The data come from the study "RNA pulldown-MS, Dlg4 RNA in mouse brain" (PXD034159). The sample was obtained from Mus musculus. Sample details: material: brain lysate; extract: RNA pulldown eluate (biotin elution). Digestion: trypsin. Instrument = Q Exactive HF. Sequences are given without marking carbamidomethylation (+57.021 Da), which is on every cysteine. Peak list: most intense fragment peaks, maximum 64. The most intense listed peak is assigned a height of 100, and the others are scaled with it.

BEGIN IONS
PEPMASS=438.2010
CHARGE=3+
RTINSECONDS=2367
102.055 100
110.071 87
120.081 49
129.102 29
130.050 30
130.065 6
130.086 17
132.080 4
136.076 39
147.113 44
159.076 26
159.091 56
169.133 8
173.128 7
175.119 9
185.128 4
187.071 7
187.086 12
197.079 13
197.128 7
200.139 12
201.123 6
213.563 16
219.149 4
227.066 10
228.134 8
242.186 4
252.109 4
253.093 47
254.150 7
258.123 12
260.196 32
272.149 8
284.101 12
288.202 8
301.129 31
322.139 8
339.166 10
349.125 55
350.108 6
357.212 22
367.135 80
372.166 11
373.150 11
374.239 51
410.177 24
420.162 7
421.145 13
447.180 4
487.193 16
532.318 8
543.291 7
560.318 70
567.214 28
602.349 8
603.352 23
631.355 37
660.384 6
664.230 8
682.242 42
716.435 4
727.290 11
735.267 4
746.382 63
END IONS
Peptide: HDNAEDAWNLK (high)
Modified residues: none
Elemental formula: C56H81N17O20
Mass error: -2.4 ppm
Share of listed intensity explained: 75%
Protein match: Leucine-rich PPR motif-containing protein, mitochondrial (Lrpprc, Q6PB66)
Position in protein: 723-733
Species: Mus musculus
Observed mass: 1311.581 Da
Matched peaks:
102.055: imm(E)
110.071: imm(H)
129.102: y1-H2O
130.086: y1-NH3
147.113: y1
159.076: DA-CO internal
159.091: imm(W)
187.071: DA internal
200.139: NL-CO internal
228.134: NL internal
242.186: y2-H2O
253.093: b2
258.123: AW internal
260.196: y2
272.149: y4-NH3²⁺
301.129: WN internal
349.125: b3-H2O
350.108: b3-NH3
357.212: y3-NH3
367.135: b3
372.166: AWN internal
373.150: DAW internal
374.239: y3
420.162: b4-H2O
421.145: b4-NH3
487.193: DAWN internal
543.291: y4-NH3
560.318: y4
567.214: b5
631.355: y5
664.230: b6-H2O
682.242: b6
735.267: b7-H2O
746.382: y6